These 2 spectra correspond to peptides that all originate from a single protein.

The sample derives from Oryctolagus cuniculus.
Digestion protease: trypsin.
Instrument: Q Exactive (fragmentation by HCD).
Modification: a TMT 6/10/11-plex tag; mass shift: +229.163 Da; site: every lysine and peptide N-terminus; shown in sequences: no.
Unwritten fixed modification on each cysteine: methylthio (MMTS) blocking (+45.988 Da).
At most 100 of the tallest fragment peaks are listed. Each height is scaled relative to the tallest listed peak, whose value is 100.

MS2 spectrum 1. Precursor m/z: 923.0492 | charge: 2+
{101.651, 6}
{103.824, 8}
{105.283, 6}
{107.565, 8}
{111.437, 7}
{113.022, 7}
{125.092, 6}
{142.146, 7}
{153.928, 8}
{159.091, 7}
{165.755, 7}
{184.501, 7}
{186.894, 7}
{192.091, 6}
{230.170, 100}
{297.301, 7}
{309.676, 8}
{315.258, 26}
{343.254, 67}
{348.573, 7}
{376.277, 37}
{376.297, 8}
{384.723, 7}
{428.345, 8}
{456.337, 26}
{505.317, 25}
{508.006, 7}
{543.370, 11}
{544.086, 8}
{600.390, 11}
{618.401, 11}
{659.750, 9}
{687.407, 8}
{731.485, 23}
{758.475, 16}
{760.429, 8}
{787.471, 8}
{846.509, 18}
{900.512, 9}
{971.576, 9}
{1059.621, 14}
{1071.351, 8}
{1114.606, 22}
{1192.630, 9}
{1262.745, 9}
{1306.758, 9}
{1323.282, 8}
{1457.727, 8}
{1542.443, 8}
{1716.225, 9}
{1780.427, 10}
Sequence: LISGWNVDILEK (confidence 0.99)
Annotation:
m/z 376.277: y1
m/z 505.317: y2
m/z 618.401: y3
m/z 731.485: y4
m/z 846.509: y5
m/z 1059.621: y7
m/z 343.254: b1
m/z 456.337: b2
m/z 543.370: b3
m/z 600.390: b4
m/z 900.512: b6
m/z 1114.606: b8
m/z 315.258: a1
m/z 428.345: a2
m/z 159.091: imm. W
m/z 230.170: whole tag

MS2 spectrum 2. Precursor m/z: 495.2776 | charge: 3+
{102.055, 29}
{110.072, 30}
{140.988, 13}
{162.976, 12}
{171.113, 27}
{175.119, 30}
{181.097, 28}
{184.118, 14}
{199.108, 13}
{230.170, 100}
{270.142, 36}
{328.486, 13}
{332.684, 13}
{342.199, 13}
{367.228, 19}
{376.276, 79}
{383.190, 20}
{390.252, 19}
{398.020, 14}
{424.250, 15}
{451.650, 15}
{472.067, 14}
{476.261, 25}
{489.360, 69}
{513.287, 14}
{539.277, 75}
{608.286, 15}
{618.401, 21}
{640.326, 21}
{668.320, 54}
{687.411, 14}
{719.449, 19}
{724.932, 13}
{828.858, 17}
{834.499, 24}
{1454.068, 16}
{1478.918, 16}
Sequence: HGDEPTELK (confidence 0.99)
Annotation:
m/z 376.276: y1
m/z 489.360: y2
m/z 618.401: y3
m/z 719.449: y4
m/z 367.228: b1
m/z 184.118: b1^2+
m/z 424.250: b2
m/z 539.277: b3
m/z 270.142: b3^2+
m/z 668.320: b4
m/z 383.190: b5^2+
m/z 640.326: a4
m/z 171.113: internal PT-CO
m/z 181.097: internal PT-H2O
m/z 199.108: internal PT
m/z 102.055: imm. E
m/z 110.072: imm. H
m/z 230.170: whole tag

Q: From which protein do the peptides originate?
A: Myomesin-3 (MYOM3, G1SRL1).

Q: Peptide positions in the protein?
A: LISGWNVDILEK (995-1006), HGDEPTELK (1414-1422).

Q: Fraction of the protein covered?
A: They cover 21 of 1424 residues (1%).